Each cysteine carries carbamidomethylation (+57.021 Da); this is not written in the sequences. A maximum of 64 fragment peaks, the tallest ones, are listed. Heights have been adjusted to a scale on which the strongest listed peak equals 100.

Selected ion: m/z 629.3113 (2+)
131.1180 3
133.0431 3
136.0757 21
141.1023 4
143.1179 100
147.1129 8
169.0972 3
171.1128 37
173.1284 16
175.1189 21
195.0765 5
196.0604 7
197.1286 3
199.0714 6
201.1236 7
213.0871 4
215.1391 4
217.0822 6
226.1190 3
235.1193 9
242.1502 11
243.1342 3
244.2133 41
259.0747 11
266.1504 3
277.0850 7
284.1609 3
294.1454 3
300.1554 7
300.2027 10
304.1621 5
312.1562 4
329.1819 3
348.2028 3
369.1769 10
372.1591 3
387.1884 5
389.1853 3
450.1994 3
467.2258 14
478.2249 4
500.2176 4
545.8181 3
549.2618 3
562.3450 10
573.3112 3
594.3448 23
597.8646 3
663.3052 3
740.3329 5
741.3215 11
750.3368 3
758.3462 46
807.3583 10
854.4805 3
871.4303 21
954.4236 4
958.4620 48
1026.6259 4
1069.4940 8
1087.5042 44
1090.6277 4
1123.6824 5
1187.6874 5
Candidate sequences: {"GIESIQYYER": "99%"}
Theoretical neutral mass: 1256.6037 Da
Intensity explained: 63%
Bond coverage: 7 of 9
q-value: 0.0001
From protein: Uncharacterized protein (EHI_000570, C4LZA8)
Protein positions: 226-235
Protein's organism: Entamoeba histolytica
Neutral mass: 1256.608 Da
Order not shown by the fragments: G1-I2, Q6-Y7
Matched peaks:
ion	m/z
Imm-Y	136.0757
a2	143.1179
b2	171.1128
y1	175.1189
internal ES-H2O	199.0714
internal IE-CO	215.1391
internal ES	217.0822
internal IQ	242.1502
internal IE	243.1342
b3	300.1554
y2	304.1621
internal SIQ	329.1819
b4-H2O	369.1769
b4	387.1884
y3-NH3	450.1994
y3	467.2258
y5-H2O	740.3329
y5-NH3	741.3215
y5	758.3462
y6	871.4303
y7	958.4620
y8-H2O	1069.4940
y8	1087.5042
Likely interfering peptide: SIPHLPQASFGSNASSER, 3+, precursor 628.98. Ions: b2 201.1236, y4 478.2249, y5 549.2618, y6 663.3052, y7 750.3368, y8 807.3583, y9 954.4236

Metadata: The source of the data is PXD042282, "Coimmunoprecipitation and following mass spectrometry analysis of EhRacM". Sampled organism(s): Entamoeba histolytica HM-1:IMSS. Sample details: strain: HM-1:IMSS; material: trophozoites; genotype: HA-EhRacM overexpression; treatment: DSP crosslinking; medium: BIS medium; extract: anti-HA co-immunoprecipitation eluate. Proteins were proteolysed with trypsin. Acquisition instrument: Orbitrap Fusion Lumos.